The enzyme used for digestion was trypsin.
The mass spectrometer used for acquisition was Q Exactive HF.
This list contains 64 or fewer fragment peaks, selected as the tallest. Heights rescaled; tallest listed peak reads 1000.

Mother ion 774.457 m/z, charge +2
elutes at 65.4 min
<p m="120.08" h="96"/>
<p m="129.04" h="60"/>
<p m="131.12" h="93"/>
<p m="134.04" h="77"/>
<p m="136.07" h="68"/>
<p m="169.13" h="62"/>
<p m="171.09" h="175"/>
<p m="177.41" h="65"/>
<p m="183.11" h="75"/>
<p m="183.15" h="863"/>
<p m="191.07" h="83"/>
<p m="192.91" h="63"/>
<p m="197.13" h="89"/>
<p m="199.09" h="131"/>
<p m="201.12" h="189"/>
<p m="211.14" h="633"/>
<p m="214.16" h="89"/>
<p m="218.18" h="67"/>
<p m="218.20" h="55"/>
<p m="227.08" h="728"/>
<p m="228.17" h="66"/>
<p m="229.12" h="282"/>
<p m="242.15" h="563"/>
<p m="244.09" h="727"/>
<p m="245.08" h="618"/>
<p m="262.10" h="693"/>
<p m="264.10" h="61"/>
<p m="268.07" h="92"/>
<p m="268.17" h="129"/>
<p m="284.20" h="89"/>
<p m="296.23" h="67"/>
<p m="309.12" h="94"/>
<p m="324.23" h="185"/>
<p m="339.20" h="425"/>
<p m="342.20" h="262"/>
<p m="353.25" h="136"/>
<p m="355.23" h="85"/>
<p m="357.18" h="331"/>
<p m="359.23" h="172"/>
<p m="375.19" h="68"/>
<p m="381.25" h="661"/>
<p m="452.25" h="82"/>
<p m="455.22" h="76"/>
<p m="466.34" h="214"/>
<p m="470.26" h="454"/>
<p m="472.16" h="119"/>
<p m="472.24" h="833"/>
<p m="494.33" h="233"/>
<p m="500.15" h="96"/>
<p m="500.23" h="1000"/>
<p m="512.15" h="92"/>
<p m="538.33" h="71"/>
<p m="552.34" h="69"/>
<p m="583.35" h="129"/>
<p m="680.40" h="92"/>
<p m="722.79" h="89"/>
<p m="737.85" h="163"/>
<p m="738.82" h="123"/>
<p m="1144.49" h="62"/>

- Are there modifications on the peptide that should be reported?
  No modifications to list.

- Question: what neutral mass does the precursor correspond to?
  The expression (m/z − 1.00728) × 2 evaluates to 1546.899 Da.

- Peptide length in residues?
  14 amino acid residues.

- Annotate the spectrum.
  134.04,y1 +D
262.10,y2 +Q
375.19,y3 +I
472.24,y4 +P
229.12,b2 +LD
342.20,b3 +L
470.26,b4 +Q
583.35,b5 +I
680.40,b6 +P
244.09,y2-18
245.08,y2-17
357.18,y3-18
455.22,y4-17
452.25,b4-18
201.12,a2
268.17,int. GIP
284.20,int. IIG
324.23,int. IPI
339.20,int. QIP
355.23,int. LQI
381.25,int. PIIG
494.33,int. PIIGI

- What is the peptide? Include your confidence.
  1. LDLQIPIIGIPIQD [confident]